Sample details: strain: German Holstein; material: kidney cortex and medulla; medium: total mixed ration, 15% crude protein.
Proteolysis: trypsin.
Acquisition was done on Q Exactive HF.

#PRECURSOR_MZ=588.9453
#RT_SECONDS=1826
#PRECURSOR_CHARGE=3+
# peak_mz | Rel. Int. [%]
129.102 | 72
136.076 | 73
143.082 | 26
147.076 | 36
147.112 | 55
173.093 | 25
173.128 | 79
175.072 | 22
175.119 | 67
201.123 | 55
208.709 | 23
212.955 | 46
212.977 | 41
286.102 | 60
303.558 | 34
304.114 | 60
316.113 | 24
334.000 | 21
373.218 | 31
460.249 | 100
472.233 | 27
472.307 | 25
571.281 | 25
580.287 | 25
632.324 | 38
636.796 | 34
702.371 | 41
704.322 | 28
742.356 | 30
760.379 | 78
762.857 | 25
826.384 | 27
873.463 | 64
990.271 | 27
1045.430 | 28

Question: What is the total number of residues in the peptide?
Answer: Residues: 15.

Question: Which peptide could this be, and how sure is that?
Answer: LSYEHAQSM(+15.99)IESPTR [99%]

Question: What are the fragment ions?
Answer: y4 460.249, a2 173.128, imm Y 136.076, y1 175.119, b2 201.123, y6 702.371, y11^2 636.796, y3 373.218, b9-18 1045.430, y14^2 826.384, y5-18 571.281
Likely co-fragmented peptide: SSELQEELNK (2+), giving y1 147.112, b2 175.072, b3 304.114, y5 632.324, y6 760.379, y7 873.463